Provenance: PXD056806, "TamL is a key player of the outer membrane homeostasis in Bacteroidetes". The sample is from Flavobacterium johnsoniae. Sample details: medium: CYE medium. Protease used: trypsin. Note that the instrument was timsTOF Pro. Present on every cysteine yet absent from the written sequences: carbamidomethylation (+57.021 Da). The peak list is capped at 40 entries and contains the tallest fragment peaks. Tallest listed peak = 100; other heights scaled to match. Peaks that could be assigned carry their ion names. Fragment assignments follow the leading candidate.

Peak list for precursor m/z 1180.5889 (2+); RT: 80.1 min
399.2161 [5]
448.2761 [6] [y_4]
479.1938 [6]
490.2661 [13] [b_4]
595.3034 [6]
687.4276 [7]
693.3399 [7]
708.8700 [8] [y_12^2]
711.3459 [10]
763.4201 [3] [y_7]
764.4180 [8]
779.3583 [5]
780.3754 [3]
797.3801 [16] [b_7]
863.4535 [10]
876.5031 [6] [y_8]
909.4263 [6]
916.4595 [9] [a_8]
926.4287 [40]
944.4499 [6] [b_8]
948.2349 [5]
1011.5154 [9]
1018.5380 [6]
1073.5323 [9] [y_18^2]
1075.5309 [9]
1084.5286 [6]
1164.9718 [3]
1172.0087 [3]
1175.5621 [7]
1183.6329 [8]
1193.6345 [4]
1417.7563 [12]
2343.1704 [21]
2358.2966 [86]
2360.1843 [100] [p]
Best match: TIQFGYSFPQEWIN[Deamidated]SISLTK (prob. 0.85)
PTMs: deamidation on N14; Chemical formula: C111H162N24O33; Monoisotopic mass: 2359.1736 Da; Source protein: TonB-linked outer membrane protein, SusC/RagA family (SAMN05444388_101374, A0A1M5GE35); Taxon: Flavobacterium johnsoniae; Observed mass: 2359.163 Da; Residues the ladder does not order: T1-I2, Q3-F4, G5-S7, P9-W12, N14-I16, S17-K20